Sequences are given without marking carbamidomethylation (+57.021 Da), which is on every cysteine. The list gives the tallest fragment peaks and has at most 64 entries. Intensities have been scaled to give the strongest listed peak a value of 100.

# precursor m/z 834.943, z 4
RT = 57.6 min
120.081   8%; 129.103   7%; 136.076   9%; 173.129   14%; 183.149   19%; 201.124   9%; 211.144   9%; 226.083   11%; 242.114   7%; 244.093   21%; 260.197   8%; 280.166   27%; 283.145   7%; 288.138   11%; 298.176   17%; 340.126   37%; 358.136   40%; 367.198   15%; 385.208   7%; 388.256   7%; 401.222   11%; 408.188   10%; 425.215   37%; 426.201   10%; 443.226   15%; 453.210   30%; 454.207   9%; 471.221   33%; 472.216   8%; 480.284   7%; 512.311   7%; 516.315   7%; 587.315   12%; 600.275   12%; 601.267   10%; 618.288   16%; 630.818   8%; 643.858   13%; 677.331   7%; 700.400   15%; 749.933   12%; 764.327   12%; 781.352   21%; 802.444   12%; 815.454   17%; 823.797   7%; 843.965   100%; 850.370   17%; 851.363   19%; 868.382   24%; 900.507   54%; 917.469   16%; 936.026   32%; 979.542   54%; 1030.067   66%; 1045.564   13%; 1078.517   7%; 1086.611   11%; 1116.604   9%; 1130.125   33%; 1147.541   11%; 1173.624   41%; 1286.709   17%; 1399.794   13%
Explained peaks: 120.081: immonium F, 129.103: y(1)-H2O, 136.076: immonium Y, 173.129: internal IS-CO, 183.149: internal PI-CO, 201.124: internal IS, 211.144: internal PI, 226.083: b(2)-H2O, 244.093: b(2), 260.197: y(2), 280.166: internal SPI-H2O, 288.138: internal GMV, 298.176: internal SPI, 340.126: b(3)-H2O, 358.136: b(3), 385.208: internal SPIS, 388.256: y(3), 401.222: internal LGMV, 443.226: a(4), 453.210: b(4)-H2O, 471.221: b(4), 512.311: internal PISIT, 516.315: y(4), 587.315: y(11)++, 600.275: b(5)-H2O, 601.267: b(5)-NH3, 618.288: b(5), 643.858: y(12)++, 700.400: y(13)++, 749.933: y(14)++, 764.327: b(6)-NH3, 781.352: b(6), 802.444: y(7), 815.454: y(15)++, 823.797: y(24)+++, 843.965: y(16)++, 850.370: b(7)-H2O, 851.363: b(7)-NH3, 868.382: b(7), 900.507: y(17)++, 917.469: y(8), 936.026: y(18)++, 979.542: y(19)++, 1030.067: y(20)++, 1045.564: y(9), 1078.517: b(9), 1086.611: y(21)++, 1116.604: y(10), 1130.125: y(22)++, 1147.541: b(10)-H2O, 1173.624: y(11), 1286.709: y(12), 1399.794: y(13)
Top hit: ENNIFYSPISITSALGMVLLGAKDNTAQQIK - 0.99
Formula: C148H242N38O47S
Bonds covered: 25 of 30
From protein: Serpin B3 (SERPINB3, P29508)
Position in protein: 24-54
Order taken from the database: E1-N2, P8-I9, N25-A27, I30-K31

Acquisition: Species sampled: Homo sapiens. Digestion protease: trypsin. The technique used to fragment the peptides was HCD.